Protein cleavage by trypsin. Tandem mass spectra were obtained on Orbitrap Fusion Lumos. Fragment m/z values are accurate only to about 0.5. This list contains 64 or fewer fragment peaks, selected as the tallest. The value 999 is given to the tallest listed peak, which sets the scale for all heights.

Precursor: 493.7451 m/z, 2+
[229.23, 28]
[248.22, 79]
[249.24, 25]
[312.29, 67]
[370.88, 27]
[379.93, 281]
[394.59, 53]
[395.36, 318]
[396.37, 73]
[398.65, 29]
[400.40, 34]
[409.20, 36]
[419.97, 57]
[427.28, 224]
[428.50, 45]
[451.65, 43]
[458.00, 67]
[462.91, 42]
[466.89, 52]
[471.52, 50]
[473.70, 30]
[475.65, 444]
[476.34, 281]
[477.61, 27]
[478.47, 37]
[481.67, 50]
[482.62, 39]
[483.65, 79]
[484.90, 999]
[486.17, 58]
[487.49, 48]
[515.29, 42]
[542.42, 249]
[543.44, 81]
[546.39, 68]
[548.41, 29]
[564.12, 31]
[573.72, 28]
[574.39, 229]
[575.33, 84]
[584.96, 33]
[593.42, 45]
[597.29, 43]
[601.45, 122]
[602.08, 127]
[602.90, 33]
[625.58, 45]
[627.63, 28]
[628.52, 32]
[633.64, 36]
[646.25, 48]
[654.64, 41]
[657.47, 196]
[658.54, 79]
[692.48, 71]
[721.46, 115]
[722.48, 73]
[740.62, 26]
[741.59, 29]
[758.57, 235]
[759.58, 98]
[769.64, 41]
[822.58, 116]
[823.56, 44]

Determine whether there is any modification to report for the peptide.
Modifications to report: none.

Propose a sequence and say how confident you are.
EVTDFFTK (99%)

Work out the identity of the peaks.
m/z 248.22: y2 +TK
m/z 395.36: y3 +F
m/z 542.42: y4 +F
m/z 657.47: y5 +D
m/z 758.57: y6 +T
m/z 379.93: y6++
m/z 229.23: b2 +EV
m/z 312.29: b3-H2O
m/z 427.28: b4-H2O
m/z 574.39: b5-H2O
m/z 721.46: b6-H2O
m/z 484.90: prec-H2O++
m/z 396.37: y3 M+1
m/z 543.44: y4 M+1
m/z 575.33: b5-H2O M+1
m/z 658.54: y5 M+1
m/z 759.58: y6 M+1

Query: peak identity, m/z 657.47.
m/z 657.47 = y5; the last 5 residues (DFFTK), charge 1+.